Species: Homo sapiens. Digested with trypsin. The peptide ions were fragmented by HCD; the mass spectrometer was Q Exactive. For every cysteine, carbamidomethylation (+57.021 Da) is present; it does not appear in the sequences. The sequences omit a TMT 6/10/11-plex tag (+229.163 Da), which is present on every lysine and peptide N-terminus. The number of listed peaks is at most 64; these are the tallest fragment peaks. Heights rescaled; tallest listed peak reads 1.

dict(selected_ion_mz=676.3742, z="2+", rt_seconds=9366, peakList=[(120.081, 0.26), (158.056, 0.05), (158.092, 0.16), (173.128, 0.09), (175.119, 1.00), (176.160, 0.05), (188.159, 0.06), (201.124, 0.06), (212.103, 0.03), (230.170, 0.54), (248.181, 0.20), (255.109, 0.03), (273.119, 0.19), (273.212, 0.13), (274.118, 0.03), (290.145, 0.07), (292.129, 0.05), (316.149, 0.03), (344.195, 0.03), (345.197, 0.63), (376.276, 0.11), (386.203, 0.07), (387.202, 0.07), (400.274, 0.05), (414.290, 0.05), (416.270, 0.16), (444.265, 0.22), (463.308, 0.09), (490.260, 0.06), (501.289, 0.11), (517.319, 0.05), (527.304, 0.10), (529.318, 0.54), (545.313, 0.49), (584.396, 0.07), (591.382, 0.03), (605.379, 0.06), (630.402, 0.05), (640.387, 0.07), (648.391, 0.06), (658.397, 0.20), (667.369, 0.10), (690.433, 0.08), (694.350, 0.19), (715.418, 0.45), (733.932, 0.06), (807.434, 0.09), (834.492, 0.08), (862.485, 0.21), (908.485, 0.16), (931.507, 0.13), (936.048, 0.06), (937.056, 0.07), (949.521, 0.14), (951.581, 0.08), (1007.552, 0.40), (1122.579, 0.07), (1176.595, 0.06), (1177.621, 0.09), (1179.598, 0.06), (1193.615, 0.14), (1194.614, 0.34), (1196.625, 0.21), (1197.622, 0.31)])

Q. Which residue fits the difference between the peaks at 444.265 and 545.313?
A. A difference of 101.048 is observed; it matches threonine (T), residue mass 101.048.

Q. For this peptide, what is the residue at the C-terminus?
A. Arginine, symbol R.

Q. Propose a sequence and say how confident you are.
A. DVTIGFSLDR, 99%

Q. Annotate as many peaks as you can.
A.
| m/z | ion |
|---|---|
| 120.081 | F immonium |
| 158.092 | y1-NH3 |
| 173.128 | VT-CO internal |
| 175.119 | y1 |
| 201.124 | VT internal |
| 230.170 | tag ion |
| 273.119 | y2-NH3 |
| 274.118 | GFS-H2O internal |
| 290.145 | y2 |
| 292.129 | GFS internal |
| 316.149 | SLD internal |
| 345.197 | b1 |
| 386.203 | y3-NH3 |
| 416.270 | a2 |
| 444.265 | b2 |
| 490.260 | y4 |
| 517.319 | a3 |
| 527.304 | b3-H2O |
| 545.313 | b3 |
| 630.402 | a4 |
| 640.387 | b4-H2O |
| 658.397 | b4 |
| 667.369 | precursor-H2O++ |
| 694.350 | y6 |
| 715.418 | b5 |
| 807.434 | y7 |
| 834.492 | a6 |
| 862.485 | b6 |
| 908.485 | y8 |
| 931.507 | b7-H2O |
| 949.521 | b7 |
| 1007.552 | y9 |
| 1177.621 | b9 |

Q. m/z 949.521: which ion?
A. mz=949.521; ion=b7; description=the first 7 residues (DVTIGFS), charge 1+

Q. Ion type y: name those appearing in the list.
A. y1, y2, y4, y6, y7, y8 and y9.

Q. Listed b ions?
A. b1, b2, b3, b4, b5, b6, b7 and b9.

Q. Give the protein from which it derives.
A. Protein GPR107 (GPR107, Q5VW38), residues 83 to 92.